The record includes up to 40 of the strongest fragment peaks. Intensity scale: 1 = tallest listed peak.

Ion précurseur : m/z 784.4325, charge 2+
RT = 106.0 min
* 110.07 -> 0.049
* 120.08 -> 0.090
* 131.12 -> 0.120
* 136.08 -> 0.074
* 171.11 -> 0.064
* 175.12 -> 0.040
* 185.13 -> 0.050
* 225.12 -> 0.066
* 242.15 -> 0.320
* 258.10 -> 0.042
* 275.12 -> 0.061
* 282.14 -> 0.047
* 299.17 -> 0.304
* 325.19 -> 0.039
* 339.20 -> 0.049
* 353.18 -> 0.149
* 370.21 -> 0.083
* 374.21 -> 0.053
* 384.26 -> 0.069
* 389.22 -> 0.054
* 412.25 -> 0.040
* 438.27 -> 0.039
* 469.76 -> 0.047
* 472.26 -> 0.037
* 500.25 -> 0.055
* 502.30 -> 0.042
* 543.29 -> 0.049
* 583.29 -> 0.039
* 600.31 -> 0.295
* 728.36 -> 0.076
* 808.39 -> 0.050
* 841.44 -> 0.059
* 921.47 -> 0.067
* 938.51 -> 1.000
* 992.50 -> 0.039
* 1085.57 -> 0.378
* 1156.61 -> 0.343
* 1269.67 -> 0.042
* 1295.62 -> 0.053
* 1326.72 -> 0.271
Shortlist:
1. LQGLAFPLQPEAQR (confidence 0.99)
Modified residues: none; Calculated monoisotopic mass: 1566.8518 Da; Precursor error: -0.9 ppm; Bond coverage: 10 of 13; Measured neutral mass: 1566.850 Da; Residues the ladder does not order: L1-Q2, P10-E11, A12-Q13
Peak annotations:
* 110.07 -> 0.049 unassigned
* 120.08 -> 0.090 imm. F
* 131.12 -> 0.120 unassigned
* 136.08 -> 0.074 unassigned
* 171.11 -> 0.064 int(GL)
* 175.12 -> 0.040 y1
* 185.13 -> 0.050 int(LA)
* 225.12 -> 0.066 b2-NH3
* 242.15 -> 0.320 b2
* 258.10 -> 0.042 unassigned
* 275.12 -> 0.061 unassigned
* 282.14 -> 0.047 b3-NH3
* 299.17 -> 0.304 b3
* 325.19 -> 0.039 unassigned
* 339.20 -> 0.049 int(PLQ)
* 353.18 -> 0.149 unassigned
* 370.21 -> 0.083 int(QGLA)
* 374.21 -> 0.053 y3
* 384.26 -> 0.069 a4
* 389.22 -> 0.054 int(GLAF)
* 412.25 -> 0.040 b4
* 438.27 -> 0.039 unassigned
* 469.76 -> 0.047 y8++
* 472.26 -> 0.037 unassigned
* 500.25 -> 0.055 unassigned
* 502.30 -> 0.042 unassigned
* 543.29 -> 0.049 y9++
* 583.29 -> 0.039 y5-NH3
* 600.31 -> 0.295 y5
* 728.36 -> 0.076 y6
* 808.39 -> 0.050 unassigned
* 841.44 -> 0.059 y7
* 921.47 -> 0.067 y8-NH3
* 938.51 -> 1.000 y8
* 992.50 -> 0.039 unassigned
* 1085.57 -> 0.378 y9
* 1156.61 -> 0.343 y10
* 1269.67 -> 0.042 unassigned
* 1295.62 -> 0.053 unassigned
* 1326.72 -> 0.271 y12

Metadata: The origin of the sample is Homo sapiens. The sample: material: cultured cells; method: SILAC triplex (light, medium, heavy), Q Exactive HCD DDA; mixed cell types: embryonic stem cells, embryonic stem cell-derived MSC, bone marrow-derived MSC; extract: cytosolic protein fraction; fraction: 5. Fragmentation method: HCD.